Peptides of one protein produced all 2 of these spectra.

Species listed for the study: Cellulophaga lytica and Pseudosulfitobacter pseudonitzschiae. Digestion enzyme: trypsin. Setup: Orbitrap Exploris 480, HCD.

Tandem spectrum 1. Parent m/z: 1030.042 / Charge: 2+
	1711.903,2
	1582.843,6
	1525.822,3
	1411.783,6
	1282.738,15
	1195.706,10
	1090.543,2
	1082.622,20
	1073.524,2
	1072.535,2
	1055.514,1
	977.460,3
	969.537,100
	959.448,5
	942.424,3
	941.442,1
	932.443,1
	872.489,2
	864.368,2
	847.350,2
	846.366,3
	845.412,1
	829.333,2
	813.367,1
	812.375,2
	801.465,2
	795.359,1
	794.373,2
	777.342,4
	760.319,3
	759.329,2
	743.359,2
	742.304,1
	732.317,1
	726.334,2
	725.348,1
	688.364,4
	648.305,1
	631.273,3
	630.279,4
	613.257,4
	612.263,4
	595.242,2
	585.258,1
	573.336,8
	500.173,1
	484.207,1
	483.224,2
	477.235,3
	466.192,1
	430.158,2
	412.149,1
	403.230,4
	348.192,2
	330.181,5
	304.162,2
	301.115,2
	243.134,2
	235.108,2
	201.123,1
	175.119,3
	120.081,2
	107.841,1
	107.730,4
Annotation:
* 175.119 = y1 +R
* 304.162 = y2 +E
* 403.230 = y3 +V
* 573.336 = y5 +AV
* 688.364 = y6 +D
* 872.489 = y8 +AL
* 969.537 = y9 +P
* 1082.622 = y10 +I
* 1195.706 = y11 +L
* 1282.738 = y12 +S
* 1411.783 = y13 +E
* 1525.822 = y14 +N
* 1582.843 = y15 +G
* 1711.903 = y16 +E
* 235.108 = b2 +FS
* 348.192 = b3 +I
* 477.235 = b4 +E
* 648.305 = b6 +GN
* 777.342 = b7 +E
* 864.368 = b8 +S
* 977.460 = b9 +L
* 1090.543 = b10 +I
* 330.181 = b3-H2O
* 631.273 = b6-NH3
* 759.329 = b7-H2O
* 760.319 = b7-NH3
* 846.366 = b8-H2O
* 847.350 = b8-NH3
* 959.448 = b9-H2O
* 1072.535 = b10-H2O
* 1073.524 = b10-NH3
* 201.123 = int(SI)
* 243.134 = int(IE)
* 301.115 = int(EGN)
* 430.158 = int(EGNE)
* 120.081 = Imm-F
Match: FSIEGNESLIPALDAVVER 0.99

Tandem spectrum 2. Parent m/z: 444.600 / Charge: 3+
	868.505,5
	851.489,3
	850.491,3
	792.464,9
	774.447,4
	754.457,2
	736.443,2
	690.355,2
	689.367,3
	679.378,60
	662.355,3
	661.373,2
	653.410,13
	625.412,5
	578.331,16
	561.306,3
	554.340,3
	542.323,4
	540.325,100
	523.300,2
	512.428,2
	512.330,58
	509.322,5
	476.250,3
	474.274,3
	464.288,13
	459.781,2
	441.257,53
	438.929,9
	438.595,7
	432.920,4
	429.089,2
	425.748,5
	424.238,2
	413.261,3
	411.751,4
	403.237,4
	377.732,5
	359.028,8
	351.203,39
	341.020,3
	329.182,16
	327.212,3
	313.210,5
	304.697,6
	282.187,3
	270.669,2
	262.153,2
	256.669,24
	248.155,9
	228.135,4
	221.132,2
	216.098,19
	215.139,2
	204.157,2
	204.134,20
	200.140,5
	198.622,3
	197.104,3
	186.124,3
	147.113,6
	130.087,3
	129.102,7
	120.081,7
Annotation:
* 147.113 = y1 +K
* 204.134 = y2 +G
* 351.203 = y3 +F
* 464.288 = y4 +I
* 578.331 = y5 +N
* 679.378 = y6 +T
* 792.464 = y7 +L
* 327.212 = b3 +GRL
* 441.257 = b4 +N
* 221.132 = b4 2+
* 540.325 = b5 +V
* 270.669 = b5 2+
* 653.410 = b6 +L
* 754.457 = b7 +T
* 377.732 = b7 2+
* 868.505 = b8 +N
* 129.102 = y1-H2O
* 130.087 = y1-NH3
* 186.124 = y2-H2O
* 561.306 = y5-NH3
* 661.373 = y6-H2O
* 662.355 = y6-NH3
* 774.447 = y7-H2O
* 197.104 = b2-NH3
* 523.300 = b5-NH3
* 262.153 = b5-NH3 2+
* 736.443 = b7-H2O
* 850.491 = b8-H2O
* 425.748 = b8-H2O 2+
* 413.261 = a4
* 512.330 = a5
* 625.412 = a6
* 438.595 = p-H2O 3+
* 200.140 = int(LN-CO)
* 215.139 = int(LT)
* 216.098 = int(TN)
* 228.135 = int(LN)
* 329.182 = int(LTN)
* 476.250 = int(TNIF)
* 120.081 = Imm-F
* 438.929 = p-H2O 3+ iso1
* 851.489 = b8-H2O iso1
Match: GRLNVLTNIFGK 0.99

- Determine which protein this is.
  oxoglutarate dehydrogenase (succinyl-transferring) (Celly_1820, F0RC09, Cellulophaga lytica).

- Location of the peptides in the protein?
  FSIEGNESLIPALDAVVER (207-225), GRLNVLTNIFGK (242-253).

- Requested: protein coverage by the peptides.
  Coverage = 31/922 residues = 3%.